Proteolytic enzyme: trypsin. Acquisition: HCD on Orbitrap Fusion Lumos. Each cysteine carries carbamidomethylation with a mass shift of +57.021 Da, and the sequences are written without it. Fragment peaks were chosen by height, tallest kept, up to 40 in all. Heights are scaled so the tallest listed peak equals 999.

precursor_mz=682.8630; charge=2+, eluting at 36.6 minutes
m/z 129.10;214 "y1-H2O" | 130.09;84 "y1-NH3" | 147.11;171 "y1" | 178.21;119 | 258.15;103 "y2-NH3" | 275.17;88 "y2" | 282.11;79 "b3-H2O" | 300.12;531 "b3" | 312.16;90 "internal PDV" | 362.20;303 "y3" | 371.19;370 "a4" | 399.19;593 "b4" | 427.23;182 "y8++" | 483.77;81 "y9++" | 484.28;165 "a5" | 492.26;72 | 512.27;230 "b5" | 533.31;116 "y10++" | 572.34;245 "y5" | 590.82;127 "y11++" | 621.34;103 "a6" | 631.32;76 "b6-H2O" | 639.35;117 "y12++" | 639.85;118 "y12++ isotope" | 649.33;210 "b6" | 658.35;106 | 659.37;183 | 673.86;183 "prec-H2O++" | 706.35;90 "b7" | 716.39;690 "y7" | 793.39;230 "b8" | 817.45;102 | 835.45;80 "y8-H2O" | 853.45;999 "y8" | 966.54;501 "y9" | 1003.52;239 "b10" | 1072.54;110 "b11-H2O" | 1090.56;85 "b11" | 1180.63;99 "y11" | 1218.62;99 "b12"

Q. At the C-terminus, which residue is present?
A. Lysine, i.e. K.

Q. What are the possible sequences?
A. SPDVIHGSPISQK
Confidence in the match: 99%
Could also be: none close

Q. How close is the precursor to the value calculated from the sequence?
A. By calculation the m/z is 682.8621, which means an error of +1.4 ppm.